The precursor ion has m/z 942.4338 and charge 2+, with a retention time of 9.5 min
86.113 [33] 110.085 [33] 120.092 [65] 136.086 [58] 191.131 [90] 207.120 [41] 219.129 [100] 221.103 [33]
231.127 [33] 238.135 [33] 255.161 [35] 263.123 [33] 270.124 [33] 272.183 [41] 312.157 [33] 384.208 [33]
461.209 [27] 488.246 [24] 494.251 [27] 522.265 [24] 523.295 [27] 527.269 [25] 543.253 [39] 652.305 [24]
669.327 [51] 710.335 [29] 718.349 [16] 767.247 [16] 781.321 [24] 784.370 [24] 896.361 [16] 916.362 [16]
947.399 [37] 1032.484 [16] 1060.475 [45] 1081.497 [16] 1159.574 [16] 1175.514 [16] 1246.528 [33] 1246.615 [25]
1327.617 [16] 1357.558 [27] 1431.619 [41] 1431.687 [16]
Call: AFAYGQWIYDFYSPR
Confidence: 99%
PTMs: none
Elemental formula: C93H118N20O23
Precursor mass error: -7.9 ppm
Backbone bonds with an ion: 7 of 14
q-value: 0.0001
Source protein: Outer membrane beta-barrel protein HofB (hofB, A0A496H8L6)
Residues: 223-237
Protein's organism: Helicobacter pylori
Order taken from the database: A1-Y4, G5-Q6, Y12-R15
Ions assigned: 522.265 [y4]; 652.305 [y5-NH3]; 669.327 [y5]; 784.370 [y6]; 947.399 [y7]; 1060.475 [y8]; 1246.615 [y9]; 1431.687 [y11]

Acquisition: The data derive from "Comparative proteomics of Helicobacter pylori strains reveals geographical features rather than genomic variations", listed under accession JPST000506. Recorded for this sample: organism: Helicobacter pylori. Digested with trypsin.